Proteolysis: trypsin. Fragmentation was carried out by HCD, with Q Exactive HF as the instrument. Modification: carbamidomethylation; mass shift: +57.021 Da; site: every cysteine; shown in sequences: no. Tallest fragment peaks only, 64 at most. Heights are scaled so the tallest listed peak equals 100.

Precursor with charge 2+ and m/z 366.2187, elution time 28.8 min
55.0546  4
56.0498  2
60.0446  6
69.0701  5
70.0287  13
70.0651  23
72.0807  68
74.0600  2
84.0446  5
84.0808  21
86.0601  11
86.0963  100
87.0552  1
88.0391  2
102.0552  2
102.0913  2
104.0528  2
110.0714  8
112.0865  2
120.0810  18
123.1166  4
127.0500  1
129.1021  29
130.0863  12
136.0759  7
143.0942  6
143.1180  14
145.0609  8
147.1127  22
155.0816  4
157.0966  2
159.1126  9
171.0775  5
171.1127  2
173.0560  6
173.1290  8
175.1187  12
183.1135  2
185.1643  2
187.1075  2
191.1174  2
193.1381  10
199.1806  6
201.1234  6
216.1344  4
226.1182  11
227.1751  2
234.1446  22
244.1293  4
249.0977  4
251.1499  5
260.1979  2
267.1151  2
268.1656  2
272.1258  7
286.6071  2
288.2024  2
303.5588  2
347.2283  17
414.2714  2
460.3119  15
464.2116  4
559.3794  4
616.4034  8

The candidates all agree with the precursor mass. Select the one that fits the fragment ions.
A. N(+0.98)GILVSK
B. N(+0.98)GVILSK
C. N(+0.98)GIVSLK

B, N(+0.98)GVILSK.

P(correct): 0.99
Peak annotations:
- y1+, 147.1127
- y2+, 234.1446
- y3+, 347.2283
- y4+, 460.3119
- y5+, 559.3794
- y6+, 616.4034
- b2+, 173.0560
- b3+, 272.1258
- y1-H2O+, 129.1021
- y1-NH3+, 130.0863
- y2-H2O+, 216.1344
- a1+, 88.0391
- a2+, 145.0609
- a3+, 244.1293
- int(GV), 157.0966
- int(LS-CO), 173.1290
- int(LS-H2O), 183.1135
- int(IL-CO), 199.1806
- int(LS), 201.1234
- int(IL), 227.1751
- imm S, 60.0446
- imm V, 72.0807
- imm K-NH3, 84.0808
- imm L/I, 86.0963